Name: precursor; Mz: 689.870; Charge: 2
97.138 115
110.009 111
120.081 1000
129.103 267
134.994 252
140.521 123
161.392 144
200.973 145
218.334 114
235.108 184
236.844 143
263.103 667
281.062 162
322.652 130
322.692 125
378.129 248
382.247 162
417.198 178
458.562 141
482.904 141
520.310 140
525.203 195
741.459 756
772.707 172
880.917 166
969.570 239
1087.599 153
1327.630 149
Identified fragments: 969.570: y8 | 263.103: b2 +FD | 525.203: b4 +FD | 129.103: y1-18 | 235.108: a2 | 378.129: int. DFD | 120.081: imm. F
Hits:
  FDFDVILPWVK	0.65
  another sequence or form	0.35
Observed mass: 1377.725 Da

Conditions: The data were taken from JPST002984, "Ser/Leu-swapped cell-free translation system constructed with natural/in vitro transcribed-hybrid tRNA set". Experimental condition: organism: none (cell-free translation system, Escherichia coli components); material: cell-free translation products (peptides). The digesting enzyme was trypsin. Instrument = Q Exactive; fragmentation = HCD.